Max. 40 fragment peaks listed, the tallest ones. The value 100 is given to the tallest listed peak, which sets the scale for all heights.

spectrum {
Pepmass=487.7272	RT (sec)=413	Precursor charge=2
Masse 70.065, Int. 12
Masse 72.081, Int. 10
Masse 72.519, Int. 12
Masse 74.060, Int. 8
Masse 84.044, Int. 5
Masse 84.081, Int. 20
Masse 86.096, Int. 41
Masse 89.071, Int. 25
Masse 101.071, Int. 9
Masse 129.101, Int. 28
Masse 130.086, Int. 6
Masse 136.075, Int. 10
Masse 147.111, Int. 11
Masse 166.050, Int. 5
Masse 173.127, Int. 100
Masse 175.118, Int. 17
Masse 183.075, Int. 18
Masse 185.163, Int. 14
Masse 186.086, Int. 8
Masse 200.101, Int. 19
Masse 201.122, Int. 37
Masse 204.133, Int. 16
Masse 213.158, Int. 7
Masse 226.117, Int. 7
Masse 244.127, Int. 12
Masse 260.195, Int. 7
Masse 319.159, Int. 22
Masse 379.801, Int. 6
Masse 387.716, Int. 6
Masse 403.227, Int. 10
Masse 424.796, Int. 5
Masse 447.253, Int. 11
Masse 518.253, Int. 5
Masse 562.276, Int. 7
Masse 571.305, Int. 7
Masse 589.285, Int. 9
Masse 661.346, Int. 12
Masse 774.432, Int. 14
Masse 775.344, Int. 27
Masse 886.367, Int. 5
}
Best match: AQGEADVER
P(correct): 0.99
Other possibilities: nothing close
Modifications: none
Monoisotopic mass: 973.4465 Da
Precursor mass error: -6.8 ppm
Matched intensity: 21%
Source protein: Cell division protein ZapA (NITMOv2_4172, A0A0K2GIV8)
Protein positions: 71-79
Protein's organism: Nitrospira moscoviensis
Assigned peaks:
72.081 immonium V
84.044 immonium E-H2O
101.071 immonium Q
175.118 y1
183.075 b2-NH3
200.101 b2
403.227 y3
518.253 y4
589.285 y5
775.344 y7

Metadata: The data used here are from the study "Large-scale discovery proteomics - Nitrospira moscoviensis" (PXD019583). The sample material stems from Nitrospira moscoviensis. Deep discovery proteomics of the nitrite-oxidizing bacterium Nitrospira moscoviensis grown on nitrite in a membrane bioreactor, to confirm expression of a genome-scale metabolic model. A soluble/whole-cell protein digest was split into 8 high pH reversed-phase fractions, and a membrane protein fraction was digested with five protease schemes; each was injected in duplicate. Recorded for this sample: run type: fraction series; strain: M-1; genome: NZ_CP011801.1; material: cells; medium: NOB mineral salts medium with nitrite; setting: membrane bioreactor, steady state; extract: soluble protein fraction, high pH reversed-phase fractionated; fraction: high pH fraction 1. Enzymatic digestion was performed using trypsin. Acquisition instrument: Q Exactive.